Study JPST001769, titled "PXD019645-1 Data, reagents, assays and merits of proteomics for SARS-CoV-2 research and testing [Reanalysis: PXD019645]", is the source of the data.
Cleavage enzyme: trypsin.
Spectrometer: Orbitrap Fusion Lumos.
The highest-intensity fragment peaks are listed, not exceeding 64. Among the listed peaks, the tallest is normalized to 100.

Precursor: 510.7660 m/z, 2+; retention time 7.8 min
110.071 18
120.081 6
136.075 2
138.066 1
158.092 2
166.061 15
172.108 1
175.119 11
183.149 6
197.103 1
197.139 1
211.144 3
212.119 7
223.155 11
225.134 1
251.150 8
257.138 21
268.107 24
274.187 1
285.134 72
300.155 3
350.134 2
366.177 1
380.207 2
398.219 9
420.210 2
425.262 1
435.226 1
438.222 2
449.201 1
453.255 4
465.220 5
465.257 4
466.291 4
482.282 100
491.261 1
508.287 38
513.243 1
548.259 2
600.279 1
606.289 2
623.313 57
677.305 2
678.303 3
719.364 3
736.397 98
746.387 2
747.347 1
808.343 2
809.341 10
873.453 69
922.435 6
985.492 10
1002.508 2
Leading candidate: FHIDAYVR (near certain)
Molecular formula: C48H69N13O12 | Monoisotopic mass: 1019.5189 Da | Precursor error: -1.4 ppm | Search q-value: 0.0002 | Order not fixed by the main ion series: A5-Y6
Fragment annotation: 736.40 (y6) | 285.13 (b2) | 873.45 (y7) | 623.31 (y5) | 508.29 (y4) | 257.14 (a2) | 110.07 (imm H) | 175.12 (y1) | 223.16 (internal HI-CO) | 398.22 (b3) | 251.15 (internal HI) | 120.08 (imm F) | 719.36 (y6-NH3) | 300.16 (internal IDA) | 350.13 (internal DAY) | 380.21 (b3-H2O) | 136.08 (imm Y) | 606.29 (y5-NH3) | 158.09 (y1-NH3) | 366.18 (internal HID) | 747.35 (b6) | 449.20 (internal DAYV) | 274.19 (y2) | 491.26 (y4-NH3) | 513.24 (b4)